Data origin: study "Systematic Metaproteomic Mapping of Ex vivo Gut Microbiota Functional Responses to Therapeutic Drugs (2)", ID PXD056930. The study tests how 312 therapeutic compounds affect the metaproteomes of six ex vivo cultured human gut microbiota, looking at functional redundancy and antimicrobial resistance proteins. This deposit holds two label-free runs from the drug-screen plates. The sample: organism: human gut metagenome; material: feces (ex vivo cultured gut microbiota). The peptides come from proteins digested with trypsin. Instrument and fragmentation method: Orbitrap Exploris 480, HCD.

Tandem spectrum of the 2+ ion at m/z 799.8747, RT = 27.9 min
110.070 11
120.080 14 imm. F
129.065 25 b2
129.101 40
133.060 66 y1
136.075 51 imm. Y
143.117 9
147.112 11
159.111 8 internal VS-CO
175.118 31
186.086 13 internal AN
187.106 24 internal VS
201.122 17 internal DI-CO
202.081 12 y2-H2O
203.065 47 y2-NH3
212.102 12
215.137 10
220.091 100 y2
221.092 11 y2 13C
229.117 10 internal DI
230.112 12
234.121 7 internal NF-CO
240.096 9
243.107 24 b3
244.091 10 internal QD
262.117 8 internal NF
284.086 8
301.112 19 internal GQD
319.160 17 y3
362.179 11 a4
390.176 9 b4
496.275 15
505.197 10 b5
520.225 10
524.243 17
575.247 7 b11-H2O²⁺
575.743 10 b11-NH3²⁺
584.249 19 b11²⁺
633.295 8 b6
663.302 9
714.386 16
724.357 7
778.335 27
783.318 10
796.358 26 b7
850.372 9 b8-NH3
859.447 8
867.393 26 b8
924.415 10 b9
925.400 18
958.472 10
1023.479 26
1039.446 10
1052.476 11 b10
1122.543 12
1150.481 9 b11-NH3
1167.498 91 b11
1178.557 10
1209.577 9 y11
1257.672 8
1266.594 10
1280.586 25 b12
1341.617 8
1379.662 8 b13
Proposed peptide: GANFDKYAGQDIVSN
Match confidence: confident, 99%
Theoretical neutral mass: 1597.7372 Da
Order taken from the database: G1-A2